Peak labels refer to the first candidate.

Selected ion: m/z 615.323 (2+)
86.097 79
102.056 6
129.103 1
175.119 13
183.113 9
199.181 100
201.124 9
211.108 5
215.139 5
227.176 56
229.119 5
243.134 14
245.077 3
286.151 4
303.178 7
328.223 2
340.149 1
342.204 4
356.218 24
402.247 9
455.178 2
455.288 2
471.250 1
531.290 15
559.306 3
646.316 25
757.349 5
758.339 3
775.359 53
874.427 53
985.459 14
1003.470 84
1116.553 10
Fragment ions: 86.10 -> imm. L/I, 102.06 -> imm. E, 175.12 -> y1, 199.18 -> a2, 201.12 -> int EV-CO, 211.11 -> int EV-H2O, 215.14 -> int LE-CO, 227.18 -> b2, 229.12 -> int EV, 243.13 -> int LE, 245.08 -> int ED, 286.15 -> y2-NH3, 303.18 -> y2, 328.22 -> a3, 342.20 -> int LEV, 356.22 -> b3, 402.25 -> y3, 455.29 -> b4, 471.25 -> int LEVE, 531.29 -> y4, 646.32 -> y5, 757.35 -> y6-H2O, 758.34 -> y6-NH3, 775.36 -> y6, 874.43 -> y7, 985.46 -> y8-H2O, 1003.47 -> y8, 1116.55 -> y9
Possible sequences:
- LLEVEDEVQR (prob. 99%)
Mods: none
Calculated monoisotopic mass: 1228.6299 Da
Backbone bonds with an ion: 9 of 9
Protein: RNA polymerase sigma factor RpoD (rpoD, A0A6L9JME3)
Location: 331-340
Organism: Photorhabdus laumondii
Order taken from the database: none

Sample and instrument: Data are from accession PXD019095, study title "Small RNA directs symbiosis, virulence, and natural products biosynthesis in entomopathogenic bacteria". The sample was taken from Photorhabdus laumondii. The digestion used trypsin. Data were collected on Q Exactive.